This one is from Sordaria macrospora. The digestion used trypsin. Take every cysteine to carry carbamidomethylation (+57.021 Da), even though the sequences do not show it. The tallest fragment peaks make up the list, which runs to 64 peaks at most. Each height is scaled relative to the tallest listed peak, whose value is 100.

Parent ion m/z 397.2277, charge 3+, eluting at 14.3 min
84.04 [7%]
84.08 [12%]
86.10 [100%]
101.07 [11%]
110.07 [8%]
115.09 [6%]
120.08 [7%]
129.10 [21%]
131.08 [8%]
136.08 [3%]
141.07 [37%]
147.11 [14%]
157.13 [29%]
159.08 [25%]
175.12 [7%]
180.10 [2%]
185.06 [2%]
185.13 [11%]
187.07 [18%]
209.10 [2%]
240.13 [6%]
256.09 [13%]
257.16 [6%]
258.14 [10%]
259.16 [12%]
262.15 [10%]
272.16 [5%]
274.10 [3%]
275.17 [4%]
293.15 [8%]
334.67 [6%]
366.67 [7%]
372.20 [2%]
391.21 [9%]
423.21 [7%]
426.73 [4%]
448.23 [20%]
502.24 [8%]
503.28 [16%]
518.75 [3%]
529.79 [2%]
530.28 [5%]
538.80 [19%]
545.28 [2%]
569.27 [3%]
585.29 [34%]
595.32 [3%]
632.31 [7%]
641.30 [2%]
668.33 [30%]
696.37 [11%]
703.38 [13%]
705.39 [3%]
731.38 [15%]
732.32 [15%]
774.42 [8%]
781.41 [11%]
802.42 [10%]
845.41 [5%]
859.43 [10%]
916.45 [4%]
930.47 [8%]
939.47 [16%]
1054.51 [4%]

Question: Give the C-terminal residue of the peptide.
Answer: Lysine, symbol K.

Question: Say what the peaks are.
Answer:
147.11,y1
275.17,y2
705.39,y6
503.28,y9^2+
538.80,y10^2+
185.13,b2
272.16,b3
129.10,y1-18
257.16,y2-18
258.14,y2-17
529.79,y10-18^2+
530.28,y10-17^2+
157.13,a2
372.20,ASGR internal
84.04,Q-17 immonium
84.08,K-17 immonium
86.10,L/I immonium
101.07,Q immonium
120.08,F immonium

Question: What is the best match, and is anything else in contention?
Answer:
1) LASGRPFSVQK (very high)
Likely interfering peptide: ADSAIM(ox)HWSR, charge 3, m/z 397.19; its peaks: y1 175.12, b2 187.07, y2 262.15, b3 274.10, y3 448.23, y4 585.29, y5 732.32, y6 845.41, y7 916.45